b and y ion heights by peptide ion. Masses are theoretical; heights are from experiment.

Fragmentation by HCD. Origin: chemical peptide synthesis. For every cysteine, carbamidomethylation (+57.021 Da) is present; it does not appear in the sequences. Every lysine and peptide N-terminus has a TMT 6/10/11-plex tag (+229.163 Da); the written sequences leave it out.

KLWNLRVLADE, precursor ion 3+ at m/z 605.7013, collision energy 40
148.060 30 y1
263.087 40 y2
294.218 56 b1^2
334.124 6 y3
350.760 44 b2^2
443.799 38 b3^2
500.821 100 b4^2
557.363 84 b5^2
587.428 10 b1
635.413 12 b6^2
684.948 12 b7^2
741.490 8 b8^2
815.462 14 y7
834.522 6 b10^2
929.505 20 y8
1115.584 22 y9
1228.668 14 y10

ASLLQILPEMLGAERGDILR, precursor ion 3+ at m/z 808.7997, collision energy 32
175.119 42 y1
288.203 5 y2
301.207 11 b1
365.222 21 y6^2
401.287 58 y3
501.323 16 b3
614.407 21 b4
615.835 21 y11^2
728.882 11 y13^2
742.466 42 b5
785.424 16 y14^2
841.967 11 y15^2
855.550 26 b6
905.996 21 y16^2
926.532 5 b15^2
962.538 16 y17^2
968.634 21 b7
1012.556 100 b17^2
1062.596 32 y19^2
1069.098 11 b18^2
1125.640 32 b19^2
1194.729 11 b9

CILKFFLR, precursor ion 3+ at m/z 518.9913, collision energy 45
175.119 100 y1
288.203 10 y2
390.201 58 b1
435.271 8 y3
470.303 3 y5^2
487.317 87 b4^2
503.285 42 b2
526.845 4 y6^2
560.851 29 b5^2
582.340 13 y4
583.387 4 y7^2
616.369 29 b3
634.385 11 b6^2
939.598 5 y5
1052.682 4 y6
1165.766 4 y7

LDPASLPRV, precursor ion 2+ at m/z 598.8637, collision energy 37
343.254 11 b1
371.240 6 y3
458.281 94 b2
484.324 2 y4
540.324 7 b8^2
555.334 1 b3
571.356 1 y5
626.371 5 b4
642.393 1 y6
713.403 15 b5
739.446 100 y7
826.487 11 b6
854.473 6 y8

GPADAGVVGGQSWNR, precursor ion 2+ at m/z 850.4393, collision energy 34
175.119 22 y1
287.192 35 b1
289.162 4 y2
384.244 2 b2
455.282 10 b3
475.241 4 y3
562.273 6 y4
570.308 100 b4
641.346 10 b5
690.332 1 y5
698.367 15 b6
707.347 2 y14^2
747.353 4 y6
797.435 28 b7
804.375 17 y7
896.504 18 b8
903.443 13 y8
953.525 7 b9
1002.512 3 y9
1010.547 4 b10
1059.533 10 y10
1130.570 52 y11
1138.605 5 b11
1225.637 5 b12
1245.597 5 y12
1316.634 1 y13
1413.687 8 y14
1525.760 4 b14